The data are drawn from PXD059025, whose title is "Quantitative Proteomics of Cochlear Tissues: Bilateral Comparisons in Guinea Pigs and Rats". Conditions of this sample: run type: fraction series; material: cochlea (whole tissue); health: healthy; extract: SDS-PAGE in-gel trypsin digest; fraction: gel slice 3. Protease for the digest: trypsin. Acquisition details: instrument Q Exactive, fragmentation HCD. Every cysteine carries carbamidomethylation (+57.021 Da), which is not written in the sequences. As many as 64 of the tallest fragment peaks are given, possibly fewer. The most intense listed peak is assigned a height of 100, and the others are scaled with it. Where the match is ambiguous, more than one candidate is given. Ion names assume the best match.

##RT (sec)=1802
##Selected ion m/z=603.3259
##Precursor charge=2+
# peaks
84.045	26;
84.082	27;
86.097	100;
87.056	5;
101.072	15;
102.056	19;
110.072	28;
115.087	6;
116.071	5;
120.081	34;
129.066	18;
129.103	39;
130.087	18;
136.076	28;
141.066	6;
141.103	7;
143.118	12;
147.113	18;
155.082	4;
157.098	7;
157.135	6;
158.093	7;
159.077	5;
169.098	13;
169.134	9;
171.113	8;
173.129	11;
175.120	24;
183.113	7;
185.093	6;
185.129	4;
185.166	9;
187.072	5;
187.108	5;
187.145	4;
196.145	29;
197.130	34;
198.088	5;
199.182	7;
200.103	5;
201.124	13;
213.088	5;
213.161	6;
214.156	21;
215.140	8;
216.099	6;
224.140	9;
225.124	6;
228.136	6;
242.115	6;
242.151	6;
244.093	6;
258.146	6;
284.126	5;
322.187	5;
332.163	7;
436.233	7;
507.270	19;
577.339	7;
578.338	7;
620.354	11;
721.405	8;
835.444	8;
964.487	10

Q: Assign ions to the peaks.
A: 175.120 y1 | 322.187 y2 | 436.233 y3 | 507.270 y4 | 620.354 y5 | 721.405 y6 | 835.444 y7 | 964.487 y8 | 242.151 b2 | 158.093 y1-NH3 | 224.140 b2-H2O | 225.124 b2-NH3 | 101.072 a1 | 214.156 a2 | 84.045 immonium E-H2O | 86.097 immonium L/I | 87.056 immonium N | 102.056 immonium E | 120.081 immonium F

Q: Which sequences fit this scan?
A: QIENTLANFR
Estimated confidence: 0.99